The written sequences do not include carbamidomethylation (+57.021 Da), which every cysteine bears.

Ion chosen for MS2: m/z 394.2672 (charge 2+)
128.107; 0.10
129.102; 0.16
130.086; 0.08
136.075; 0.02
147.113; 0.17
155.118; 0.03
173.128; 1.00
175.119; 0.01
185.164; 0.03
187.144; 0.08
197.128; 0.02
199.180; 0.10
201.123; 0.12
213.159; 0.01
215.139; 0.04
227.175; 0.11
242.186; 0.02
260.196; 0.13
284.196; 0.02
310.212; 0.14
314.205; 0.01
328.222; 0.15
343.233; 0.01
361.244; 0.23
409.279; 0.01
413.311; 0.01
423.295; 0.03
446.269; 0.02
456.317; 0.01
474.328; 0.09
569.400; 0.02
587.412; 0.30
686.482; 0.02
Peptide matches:
- TVLITLK: almost certain
Molecular formula: C37H70N8O10
Calculated monoisotopic mass: 786.5215 Da
Matched intensity: 93%
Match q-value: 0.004
Measured neutral mass: 786.520 Da
Residues the ladder does not order: none
Ion assignments:
m/z 173.13: a2
m/z 587.41: y5
m/z 361.24: y3
m/z 147.11: y1
m/z 129.10: y1-H2O
m/z 328.22: int LIT
m/z 310.21: int LIT-H2O
m/z 260.20: y2
m/z 201.12: b2
m/z 227.18: int LI
m/z 199.18: int LI-CO
m/z 474.33: y4
m/z 130.09: y1-NH3
m/z 187.14: int IT-CO
m/z 215.14: int IT
m/z 185.16: int VL-CO
m/z 686.48: y6
m/z 197.13: int IT-H2O
m/z 242.19: y2-H2O
m/z 569.40: y5-H2O
m/z 456.32: y4-H2O
m/z 213.16: int VL
m/z 314.21: b3
m/z 343.23: y3-H2O
m/z 409.28: b4-H2O

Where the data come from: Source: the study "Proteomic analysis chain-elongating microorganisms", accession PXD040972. Sample details: organism: Clostridium kluyveri-dominated enrichment culture; material: cell pellet; medium: mineral medium. Cleavage enzyme: trypsin. Instrument and fragmentation method: Q Exactive, HCD.